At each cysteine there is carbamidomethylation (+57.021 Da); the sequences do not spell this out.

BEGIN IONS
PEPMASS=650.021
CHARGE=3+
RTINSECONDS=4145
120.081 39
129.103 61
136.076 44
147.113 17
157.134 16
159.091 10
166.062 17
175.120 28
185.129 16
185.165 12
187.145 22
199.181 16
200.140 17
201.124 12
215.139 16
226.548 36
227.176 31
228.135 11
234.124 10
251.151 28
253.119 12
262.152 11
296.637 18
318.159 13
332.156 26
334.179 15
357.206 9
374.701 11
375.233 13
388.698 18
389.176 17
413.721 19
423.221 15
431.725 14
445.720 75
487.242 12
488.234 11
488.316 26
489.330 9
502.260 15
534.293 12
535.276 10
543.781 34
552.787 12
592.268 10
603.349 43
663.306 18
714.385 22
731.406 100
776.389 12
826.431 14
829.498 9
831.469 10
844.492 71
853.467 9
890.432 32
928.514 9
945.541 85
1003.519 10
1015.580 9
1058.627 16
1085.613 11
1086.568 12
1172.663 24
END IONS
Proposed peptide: IHM[Oxidation]GHALNITIQDILSR
Estimated probability: 99%
Also possible: none
Share of listed intensity explained: 66%; Backbone bonds with an ion: 13 of 16; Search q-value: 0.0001; Taxon: Fervidobacterium pennivorans; Observed mass: 1947.041 Da; Order not fixed by the main ion series: I1-H2, M3-H5
What each peak is: 175.120 is y1, 262.152 is y2, 375.233 is y3, 488.316 is y4, 603.349 is y5, 731.406 is y6, 844.492 is y7, 945.541 is y8, 1058.627 is y9, 1172.663 is y10, 251.151 is b2, 592.268 is b5, 296.637 is b5^2, 663.306 is b6, 332.156 is b6^2, 776.389 is b7, 388.698 is b7^2, 890.432 is b8, 445.720 is b8^2, 1003.519 is b9, 502.260 is b9^2, 552.787 is b10^2, 714.385 is y6-NH3, 928.514 is y8-NH3, 826.431 is b8-CH4SO, 543.781 is b10-H2O^2, 157.134 is AL-CO internal, 185.129 is AL internal, 187.145 is IT-CO internal, 199.181 is IL-CO internal, 200.140 is LN-CO internal, 201.124 is LS internal, 215.139 is IT internal, 227.176 is IL internal, 228.135 is LN internal

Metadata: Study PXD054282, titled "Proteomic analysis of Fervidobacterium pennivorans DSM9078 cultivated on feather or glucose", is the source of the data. Organism(s): Fervidobacterium pennivorans DSM 9078. Conditions of this sample: strain: DSM 9078; genome: CP003260. The proteins underwent trypsin digestion. Spectra were acquired on Orbitrap Exploris 480.